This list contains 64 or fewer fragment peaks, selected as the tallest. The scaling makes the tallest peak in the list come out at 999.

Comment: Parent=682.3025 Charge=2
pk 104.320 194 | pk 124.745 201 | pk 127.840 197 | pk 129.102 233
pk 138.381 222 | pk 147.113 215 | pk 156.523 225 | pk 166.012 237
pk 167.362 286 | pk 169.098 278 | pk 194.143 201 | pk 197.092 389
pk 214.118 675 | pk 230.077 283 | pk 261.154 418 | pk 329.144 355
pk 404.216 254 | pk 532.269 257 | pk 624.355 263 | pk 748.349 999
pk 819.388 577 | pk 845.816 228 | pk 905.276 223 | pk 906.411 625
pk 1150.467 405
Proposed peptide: VNDESASEQE[Methyl]NK [0.90]
Molecular formula: C53H86N16O26 | Precursor mass error: +0.4 ppm | Explained intensity: 67% | Bond coverage: 9 of 11 | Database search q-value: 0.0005 | From protein: UDP-N-acetylglucosamine 1-carboxyvinyltransferase 1 (murAA, P70965) | Position in protein: 417-428 | Neutral mass: 1362.590 Da | Stretches of unproven order: V1-N2, S7-E8
Marked peaks:
| m/z | ion |
|---|---|
| 129.10 | y1-H2O+ |
| 147.11 | y1+ |
| 197.09 | b2-NH3+ |
| 214.12 | b2+ |
| 230.08 | int. ND |
| 261.15 | y2+ |
| 329.14 | b3+ |
| 404.22 | y3+ |
| 532.27 | y4+ |
| 748.35 | y6+ |
| 819.39 | y7+ |
| 906.41 | y8+ |
| 1150.47 | y10+ |

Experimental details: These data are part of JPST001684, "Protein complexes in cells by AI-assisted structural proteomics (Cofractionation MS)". The origin of the sample is Bacillus subtilis subsp. subtilis str. 168. The sample: strain: 168. The digestion used trypsin. Instrument: Q Exactive.